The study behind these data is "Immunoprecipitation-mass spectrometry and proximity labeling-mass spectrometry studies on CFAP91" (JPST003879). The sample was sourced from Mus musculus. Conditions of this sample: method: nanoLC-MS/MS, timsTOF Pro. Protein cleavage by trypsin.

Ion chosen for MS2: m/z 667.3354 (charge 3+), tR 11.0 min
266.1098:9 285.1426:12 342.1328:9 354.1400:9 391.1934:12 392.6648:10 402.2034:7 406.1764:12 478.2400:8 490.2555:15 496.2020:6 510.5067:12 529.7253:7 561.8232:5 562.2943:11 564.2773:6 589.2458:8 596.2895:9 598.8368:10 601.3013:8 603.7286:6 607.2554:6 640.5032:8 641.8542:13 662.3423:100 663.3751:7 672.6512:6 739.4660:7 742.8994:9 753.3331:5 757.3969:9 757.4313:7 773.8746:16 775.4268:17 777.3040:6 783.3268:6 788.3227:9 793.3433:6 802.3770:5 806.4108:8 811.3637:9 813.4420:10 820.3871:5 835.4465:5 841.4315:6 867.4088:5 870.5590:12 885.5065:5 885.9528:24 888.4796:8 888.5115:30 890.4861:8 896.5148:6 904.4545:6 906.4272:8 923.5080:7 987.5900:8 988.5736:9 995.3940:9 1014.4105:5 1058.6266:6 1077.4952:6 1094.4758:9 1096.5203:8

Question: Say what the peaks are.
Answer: 354.1400 = internal-ESH; 391.1934 = y3; 490.2555 = y4; 589.2458 = b6; 641.8542 = y12(2+); 662.3423 = y6; 757.4313 = y7-H2O; 775.4268 = y7; 806.4108 = y15(2+); 841.4315 = y16-NH3(2+); 888.5115 = y8; 904.4545 = b18-H2O(2+); 987.5900 = y9; 995.3940 = b10-H2O; 1058.6266 = y10; 1094.4758 = b11-H2O

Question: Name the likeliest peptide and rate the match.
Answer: ETASEAESHAVLLTAVESR
Chance of being right: 99%